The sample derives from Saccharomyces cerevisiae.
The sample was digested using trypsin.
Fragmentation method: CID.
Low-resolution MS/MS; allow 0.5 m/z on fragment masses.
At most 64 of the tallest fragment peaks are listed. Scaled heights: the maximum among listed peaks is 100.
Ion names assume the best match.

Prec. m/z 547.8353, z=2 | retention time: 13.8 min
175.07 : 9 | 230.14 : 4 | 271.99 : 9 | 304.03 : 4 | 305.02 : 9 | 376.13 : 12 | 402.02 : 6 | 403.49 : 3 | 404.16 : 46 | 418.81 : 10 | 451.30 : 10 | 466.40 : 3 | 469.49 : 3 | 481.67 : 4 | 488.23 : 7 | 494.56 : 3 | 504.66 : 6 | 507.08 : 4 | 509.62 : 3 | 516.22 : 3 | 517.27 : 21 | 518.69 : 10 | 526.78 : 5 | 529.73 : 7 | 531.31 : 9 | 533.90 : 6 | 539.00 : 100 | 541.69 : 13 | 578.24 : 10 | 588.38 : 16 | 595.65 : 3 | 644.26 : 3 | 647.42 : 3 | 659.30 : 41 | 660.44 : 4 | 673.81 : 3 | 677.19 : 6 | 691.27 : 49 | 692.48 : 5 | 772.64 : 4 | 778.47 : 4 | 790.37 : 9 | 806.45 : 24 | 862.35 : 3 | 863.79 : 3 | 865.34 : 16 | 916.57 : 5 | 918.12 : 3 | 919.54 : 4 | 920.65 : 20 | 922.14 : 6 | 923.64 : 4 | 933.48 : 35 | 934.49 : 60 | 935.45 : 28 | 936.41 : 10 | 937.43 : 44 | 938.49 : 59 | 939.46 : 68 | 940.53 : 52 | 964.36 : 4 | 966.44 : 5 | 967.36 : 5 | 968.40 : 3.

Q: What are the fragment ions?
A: 175.07 y1; 271.99 y2-17; 376.13 a1; 404.16 b1; 517.27 b2; 539.00 precursor-18^2+; 578.24 y5; 588.38 b3; 659.30 b4; 660.44 b4 isotope; 691.27 y6; 778.47 a5; 806.45 b5

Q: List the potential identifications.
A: (+304.21)-VIAAFNR (confident, 99%)